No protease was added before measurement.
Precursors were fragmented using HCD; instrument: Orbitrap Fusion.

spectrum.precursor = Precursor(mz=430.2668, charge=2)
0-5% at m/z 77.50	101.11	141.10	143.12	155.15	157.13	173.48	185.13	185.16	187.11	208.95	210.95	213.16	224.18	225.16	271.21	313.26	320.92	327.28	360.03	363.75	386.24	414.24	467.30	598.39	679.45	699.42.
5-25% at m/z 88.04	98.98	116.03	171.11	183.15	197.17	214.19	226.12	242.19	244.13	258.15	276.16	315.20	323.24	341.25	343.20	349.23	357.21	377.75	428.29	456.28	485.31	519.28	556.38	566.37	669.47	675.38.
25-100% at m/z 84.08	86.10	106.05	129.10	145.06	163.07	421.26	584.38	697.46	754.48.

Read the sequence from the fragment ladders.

The precursor at m/z 430.2668, charge 2+, has a neutral mass of 858.519 Da.

y ladder from the C-terminus, baseline water + proton = 19.018:
y1 106.05: +87.03 = S
y2 163.07: +57.02 = G
y3 276.16: +113.09 = L/I
y(n) 519.28: +243.12 = a gap that may be D + K, or G + W, or R + S (this step gives no order)
MH+ exceeds the last y ion by 340.25, corresponding to a gap, left open

b ladder, starting at 1.007 for a proton, read from the N-terminus:
b2 242.19: +241.18 = a gap that may be K + L/I (this step gives no order)
b3 341.25: +99.06 = V
b4 428.29: +87.04 = S
b5 485.31: +57.02 = G
b6 584.38: +99.07 = V
b7 697.46: +113.08 = L/I
b8 754.48: +57.02 = G
Delta mass, final b ion to full peptide (MH+ minus water): 87.04 = S

So far the sequence reads <gap 241.18>VSGVLGS, with masses in place of the unread parts. I and L are not distinguished.

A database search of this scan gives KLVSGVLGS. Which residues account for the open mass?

Gap 241.18 -> KL (241.179)
The peptide's calculated mass is 858.517 Da.

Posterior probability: 99%
Matched peaks: {"84.08": "imm K-NH3", "86.10": "imm L/I", "88.04": "y(1)-H2O", "101.11": "a(1)", "106.05": "y(1)", "143.12": "LG-CO internal", "145.06": "y(2)-H2O", "163.07": "y(2)", "171.11": "LG internal", "185.16": "LV-CO internal", "187.11": "VS internal", "213.16": "LV internal", "214.19": "a(2)", "224.18": "b(2)-H2O", "225.16": "b(2)-NH3", "226.12": "VSG-H2O internal", "242.19": "b(2)", "244.13": "VSG internal", "258.15": "y(3)-H2O", "276.16": "y(3)", "313.26": "a(3)", "323.24": "b(3)-H2O", "341.25": "b(3)", "343.20": "VSGV internal", "349.23": "b(7)++", "357.21": "y(4)-H2O", "377.75": "b(8)++", "414.24": "y(5)-H2O", "421.26": "p-H2O++", "428.29": "b(4)", "467.30": "b(5)-H2O", "485.31": "b(5)", "519.28": "y(6)", "556.38": "a(6)", "566.37": "b(6)-H2O", "584.38": "b(6)", "669.47": "a(7)", "679.45": "b(7)-H2O", "697.46": "b(7)", "754.48": "b(8)"}